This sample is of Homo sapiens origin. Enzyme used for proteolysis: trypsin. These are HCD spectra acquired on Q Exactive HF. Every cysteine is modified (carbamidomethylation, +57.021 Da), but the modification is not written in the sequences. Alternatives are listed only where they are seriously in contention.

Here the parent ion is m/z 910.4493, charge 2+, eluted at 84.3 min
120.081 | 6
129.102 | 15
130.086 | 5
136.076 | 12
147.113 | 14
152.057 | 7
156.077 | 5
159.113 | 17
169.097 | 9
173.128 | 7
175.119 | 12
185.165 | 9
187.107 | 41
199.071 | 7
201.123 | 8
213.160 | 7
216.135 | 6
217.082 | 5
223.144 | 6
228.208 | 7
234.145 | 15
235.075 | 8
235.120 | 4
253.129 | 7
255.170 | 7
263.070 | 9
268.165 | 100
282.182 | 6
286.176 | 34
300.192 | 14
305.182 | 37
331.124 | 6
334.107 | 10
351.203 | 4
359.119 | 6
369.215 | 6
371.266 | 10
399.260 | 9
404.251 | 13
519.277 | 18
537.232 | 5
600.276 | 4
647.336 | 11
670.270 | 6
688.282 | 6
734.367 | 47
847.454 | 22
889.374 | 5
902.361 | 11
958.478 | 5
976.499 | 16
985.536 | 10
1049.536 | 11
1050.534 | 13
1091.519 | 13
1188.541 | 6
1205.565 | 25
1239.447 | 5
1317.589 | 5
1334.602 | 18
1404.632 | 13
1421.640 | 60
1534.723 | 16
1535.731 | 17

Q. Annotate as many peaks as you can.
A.
m/z 147.113: y1 +K
m/z 234.145: y2 +S
m/z 305.182: y3 +A
m/z 404.251: y4 +V
m/z 519.277: y5 +D
m/z 647.336: y6 +Q
m/z 734.367: y7 +S
m/z 847.454: y8 +L
m/z 976.499: y9 +E
m/z 1091.519: y10 +D
m/z 1205.565: y11 +N
m/z 1334.602: y12 +E
m/z 1421.640: y13 +S
m/z 1534.723: y14 +L
m/z 187.107: b2 +VS
m/z 286.176: b3 +V
m/z 399.260: b4 +L
m/z 129.102: y1-H2O
m/z 130.086: y1-NH3
m/z 216.135: y2-H2O
m/z 958.478: y9-H2O
m/z 1188.541: y11-NH3
m/z 1317.589: y12-NH3
m/z 169.097: b2-H2O
m/z 268.165: b3-H2O
m/z 159.113: a2
m/z 371.266: a4
m/z 173.128: internal LS-CO
m/z 185.165: internal VL-CO
m/z 199.071: internal SE-H2O
m/z 201.123: internal LS
m/z 213.160: internal VL
m/z 217.082: internal SE
m/z 282.182: internal SVL-H2O
m/z 300.192: internal SVL
m/z 331.124: internal SEN
m/z 359.119: internal END
m/z 1535.731: y14 13C

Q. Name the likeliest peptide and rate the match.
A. VSVLSENDELSQDVASK (99%)

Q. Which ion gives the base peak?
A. m/z 268.165, ion b3-H2O, the first 3 residues (VSV), charge 1+ after loss of water.